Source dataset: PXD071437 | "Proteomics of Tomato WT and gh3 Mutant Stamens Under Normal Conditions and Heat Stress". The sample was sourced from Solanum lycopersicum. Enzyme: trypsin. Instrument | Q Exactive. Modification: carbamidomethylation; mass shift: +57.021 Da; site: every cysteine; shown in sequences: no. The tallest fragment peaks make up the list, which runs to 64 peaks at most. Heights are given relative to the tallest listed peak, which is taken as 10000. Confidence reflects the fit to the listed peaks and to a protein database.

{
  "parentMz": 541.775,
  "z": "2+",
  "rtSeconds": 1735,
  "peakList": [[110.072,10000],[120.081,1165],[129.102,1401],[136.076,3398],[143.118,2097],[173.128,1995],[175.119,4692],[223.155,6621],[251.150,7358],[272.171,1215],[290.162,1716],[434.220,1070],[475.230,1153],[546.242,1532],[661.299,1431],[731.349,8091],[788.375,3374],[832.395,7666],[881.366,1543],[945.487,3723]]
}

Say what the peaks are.
175.12 (y1 +R) | 434.22 (y3 +MQ) | 731.35 (y6 +PAE) | 832.40 (y7 +T) | 945.49 (y8 +L) | 251.15 (b2 +HL) | 546.24 (y4-NH3) | 223.16 (a2) | 110.07 (imm H)

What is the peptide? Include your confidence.
HLTPAEMQR
Assignment confidence: 99%